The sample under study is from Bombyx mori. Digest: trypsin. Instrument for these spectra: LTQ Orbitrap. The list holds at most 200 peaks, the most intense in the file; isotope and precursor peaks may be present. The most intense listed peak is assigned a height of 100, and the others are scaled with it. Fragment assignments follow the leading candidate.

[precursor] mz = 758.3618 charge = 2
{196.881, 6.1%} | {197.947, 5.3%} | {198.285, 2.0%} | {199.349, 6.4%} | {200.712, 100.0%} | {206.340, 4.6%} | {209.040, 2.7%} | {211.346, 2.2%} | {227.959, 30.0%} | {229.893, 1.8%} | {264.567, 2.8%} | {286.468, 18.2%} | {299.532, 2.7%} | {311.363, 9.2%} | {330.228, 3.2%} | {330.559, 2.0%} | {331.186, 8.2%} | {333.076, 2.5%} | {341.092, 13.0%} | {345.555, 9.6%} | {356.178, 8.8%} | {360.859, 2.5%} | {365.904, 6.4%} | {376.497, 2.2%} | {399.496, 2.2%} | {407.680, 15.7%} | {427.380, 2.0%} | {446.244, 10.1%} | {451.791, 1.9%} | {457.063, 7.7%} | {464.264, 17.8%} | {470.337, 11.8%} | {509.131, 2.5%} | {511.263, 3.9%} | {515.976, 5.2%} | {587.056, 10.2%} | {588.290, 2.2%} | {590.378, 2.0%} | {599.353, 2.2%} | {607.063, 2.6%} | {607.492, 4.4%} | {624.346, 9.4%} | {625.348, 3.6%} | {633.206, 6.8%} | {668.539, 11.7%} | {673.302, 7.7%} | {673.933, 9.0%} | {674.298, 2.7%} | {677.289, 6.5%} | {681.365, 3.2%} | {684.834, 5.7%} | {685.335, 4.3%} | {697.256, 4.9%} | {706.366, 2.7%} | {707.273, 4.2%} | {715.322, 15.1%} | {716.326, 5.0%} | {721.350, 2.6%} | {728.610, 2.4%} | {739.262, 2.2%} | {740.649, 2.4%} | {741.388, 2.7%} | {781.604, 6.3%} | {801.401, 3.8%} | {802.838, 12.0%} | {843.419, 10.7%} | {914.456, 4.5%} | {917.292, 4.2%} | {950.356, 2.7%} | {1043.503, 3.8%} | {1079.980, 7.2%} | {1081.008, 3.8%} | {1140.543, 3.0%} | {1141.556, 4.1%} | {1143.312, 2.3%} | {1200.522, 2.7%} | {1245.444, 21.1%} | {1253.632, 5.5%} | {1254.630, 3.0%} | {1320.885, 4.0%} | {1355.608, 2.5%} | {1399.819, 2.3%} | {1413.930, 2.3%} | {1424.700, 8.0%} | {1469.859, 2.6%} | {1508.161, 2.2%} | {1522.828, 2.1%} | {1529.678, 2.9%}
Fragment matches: y7 715.322, y8 +K 843.419, y9 +A 914.456, y10 +E 1043.503, b6 673.302, b7 +K 801.401, b11 1140.543, b12 +L 1253.632, b13++ +D 684.834, b13++ isotope 685.335, y7 isotope 716.326, b11 isotope 1141.556, b12 isotope 1254.630
Match: TEIEEAKPNGALDE (confidence 85%); else something unlisted (confidence 15%)
Modifications: none; Precursor mass error: -0.6 ppm; Bond coverage: 7 of 13; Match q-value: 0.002; Protein: 27 kDa glycoprotein (Q8T113); Taxon: Bombyx mori; Measured neutral mass: 1514.709 Da